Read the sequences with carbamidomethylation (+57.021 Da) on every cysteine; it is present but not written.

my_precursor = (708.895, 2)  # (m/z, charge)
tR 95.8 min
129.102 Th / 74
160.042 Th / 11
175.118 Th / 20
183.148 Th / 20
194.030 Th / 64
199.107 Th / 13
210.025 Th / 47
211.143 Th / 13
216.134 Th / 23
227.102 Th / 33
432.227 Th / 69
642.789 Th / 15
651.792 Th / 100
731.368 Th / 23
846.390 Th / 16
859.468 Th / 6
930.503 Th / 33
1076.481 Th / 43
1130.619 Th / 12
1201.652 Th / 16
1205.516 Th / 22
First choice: SKATVAVQSLPGMK
Assignment confidence: 90%
Modifications: none
Molecular formula: C61H109N17O19S
Monoisotopic mass: 1415.7806 Da
Share of listed intensity explained: 37%
Bond coverage: 5 of 13
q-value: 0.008
Protein match: High-affinity zinc uptake system protein ZnuA (PP_0120, Q88RK9)
Peaks accounted for:
m/z 129.10: y1-H2O
m/z 199.11: b2-NH3
m/z 216.13: b2
m/z 432.23: y4
m/z 859.47: y8
m/z 930.50: y9
m/z 1130.62: y11
m/z 1201.65: y12

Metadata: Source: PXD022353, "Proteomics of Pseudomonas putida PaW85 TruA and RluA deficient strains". Sample species: Pseudomonas putida KT2440. The sample: strain: PaW85 (KT2440 isogenic); material: whole cells; genotype: rluA deletion; medium: M9 glucose + casamino acids; time: mid-log phase. Proteolysis was carried out with trypsin. For these measurements the instrument was LTQ Orbitrap XL.